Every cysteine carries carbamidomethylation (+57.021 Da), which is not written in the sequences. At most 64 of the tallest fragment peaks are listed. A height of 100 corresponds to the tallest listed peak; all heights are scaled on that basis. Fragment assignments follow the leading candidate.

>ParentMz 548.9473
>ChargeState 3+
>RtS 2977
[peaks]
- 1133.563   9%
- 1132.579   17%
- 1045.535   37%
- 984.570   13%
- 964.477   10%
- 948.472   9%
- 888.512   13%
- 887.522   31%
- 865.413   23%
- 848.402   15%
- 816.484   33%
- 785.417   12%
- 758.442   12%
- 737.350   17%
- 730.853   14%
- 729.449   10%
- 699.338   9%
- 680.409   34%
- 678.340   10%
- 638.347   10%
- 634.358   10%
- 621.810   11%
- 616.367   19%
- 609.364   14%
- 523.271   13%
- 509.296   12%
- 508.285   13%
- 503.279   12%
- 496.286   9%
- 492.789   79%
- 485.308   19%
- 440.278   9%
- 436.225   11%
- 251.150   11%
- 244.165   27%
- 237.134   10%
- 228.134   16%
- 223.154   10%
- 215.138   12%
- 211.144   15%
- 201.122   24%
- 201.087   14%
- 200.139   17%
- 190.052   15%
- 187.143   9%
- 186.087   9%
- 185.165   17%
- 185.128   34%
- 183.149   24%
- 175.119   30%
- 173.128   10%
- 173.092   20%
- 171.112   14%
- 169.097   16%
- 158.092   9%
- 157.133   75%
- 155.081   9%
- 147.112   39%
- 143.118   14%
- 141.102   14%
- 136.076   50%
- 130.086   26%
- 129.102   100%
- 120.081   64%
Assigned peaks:
m/z 147.112: y1 +K
m/z 638.347: y5
m/z 785.417: y6 +F
m/z 948.472: y7 +Y
m/z 1045.535: y8 +P
m/z 523.271: y8^2
m/z 1132.579: y9 +S
m/z 730.853: y12^2 +AEQ
m/z 185.128: b2 +AL
m/z 129.102: y1-H2O
m/z 130.086: y1-NH3
m/z 621.810: y10-H2O^2
m/z 157.133: a2
m/z 120.081: Imm-F
m/z 136.076: Imm-Y
Interpretation: ALAEQSPYFESFKK
Confidence in the match: 99%
Could also be: none
PTMs: none | Monoisotopic mass: 1643.8195 Da | Intensity explained: 39% | Protein's organism: Nasonia vitripennis | Neutral mass: 1643.820 Da | Order taken from the database: A1-L2, A3-Q5, E10-K13

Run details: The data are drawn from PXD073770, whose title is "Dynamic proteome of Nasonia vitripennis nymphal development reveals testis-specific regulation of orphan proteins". This one is from Nasonia vitripennis. The digest was prepared with trypsin. Data acquired on Q Exactive HF.